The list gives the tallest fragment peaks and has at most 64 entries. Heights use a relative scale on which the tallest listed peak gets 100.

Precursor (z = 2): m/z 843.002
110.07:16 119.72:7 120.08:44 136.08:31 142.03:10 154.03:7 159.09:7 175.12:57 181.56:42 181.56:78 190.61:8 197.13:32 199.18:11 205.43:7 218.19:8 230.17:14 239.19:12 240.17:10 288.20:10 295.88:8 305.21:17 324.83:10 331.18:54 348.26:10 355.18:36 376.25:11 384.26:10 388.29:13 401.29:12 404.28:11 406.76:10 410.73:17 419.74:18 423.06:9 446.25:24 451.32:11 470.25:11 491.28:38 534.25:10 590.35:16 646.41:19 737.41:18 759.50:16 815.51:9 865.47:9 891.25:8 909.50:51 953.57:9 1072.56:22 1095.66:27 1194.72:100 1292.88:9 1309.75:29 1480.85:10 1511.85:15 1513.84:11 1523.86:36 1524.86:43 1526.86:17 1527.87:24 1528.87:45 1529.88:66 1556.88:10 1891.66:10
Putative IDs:
* [TMTpro]-ADVFTAYIVLLR (prob. 0.99)
PTMs: a TMTpro tag on the N-terminus
Theoretical neutral mass: 1683.9884 Da
Explained intensity: 36%
Bond coverage: 9 of 11
Taxon: Homo sapiens
Precursor neutral mass: 1683.989 Da
Residues the ladder does not order: T5-A6, I8-V9
Fragment matches:
110.07 16 unknown
119.72 7 unknown
120.08 44 Imm-F
136.08 31 Imm-Y
142.03 10 unknown
154.03 7 unknown
159.09 7 unknown
175.12 57 y1
181.56 42 unknown
181.56 78 unknown
190.61 8 unknown
197.13 32 unknown
199.18 11 unknown
205.43 7 unknown
218.19 8 unknown
230.17 14 unknown
239.19 12 unknown
240.17 10 unknown
288.20 10 y2
295.88 8 unknown
305.21 17 whole tag
324.83 10 unknown
331.18 54 unknown
348.26 10 a1
355.18 36 unknown
376.25 11 b1
384.26 10 y3-17
388.29 13 unknown
401.29 12 y3
404.28 11 unknown
406.76 10 unknown
410.73 17 unknown
419.74 18 unknown
423.06 9 unknown
446.25 24 unknown
451.32 11 unknown
470.25 11 unknown
491.28 38 b2
534.25 10 unknown
590.35 16 b3
646.41 19 unknown
737.41 18 b4
759.50 16 unknown
815.51 9 unknown
865.47 9 unknown
891.25 8 unknown
909.50 51 b6
953.57 9 unknown
1072.56 22 b7
1095.66 27 y9
1194.72 100 y10
1292.88 9 unknown
1309.75 29 y11
1480.85 10 unknown
1511.85 15 unknown
1513.84 11 unknown
1523.86 36 unknown
1524.86 43 unknown
1526.86 17 unknown
1527.87 24 unknown
1528.87 45 unknown
1529.88 66 unknown
1556.88 10 unknown
1891.66 10 unknown

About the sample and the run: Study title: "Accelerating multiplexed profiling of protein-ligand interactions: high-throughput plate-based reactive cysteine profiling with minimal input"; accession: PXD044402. Sample species: Homo sapiens. The study develops a plate-based, low-input, 18-plex TMT reactive cysteine profiling platform and uses it to screen electrophile libraries and covalent drugs for cysteine engagement in native human cell proteomes. Compound-treated lysates are labelled with a desthiobiotin iodoacetamide probe, multiplexed with TMT, enriched on streptavidin and analysed by LC-MS/MS. Experimental condition: strain: HEK293T; material: cell lysate; extract: DBIA-labelled cysteine peptides, streptavidin enrichment. Protease: trypsin. Run on Orbitrap Eclipse, fragmented with HCD.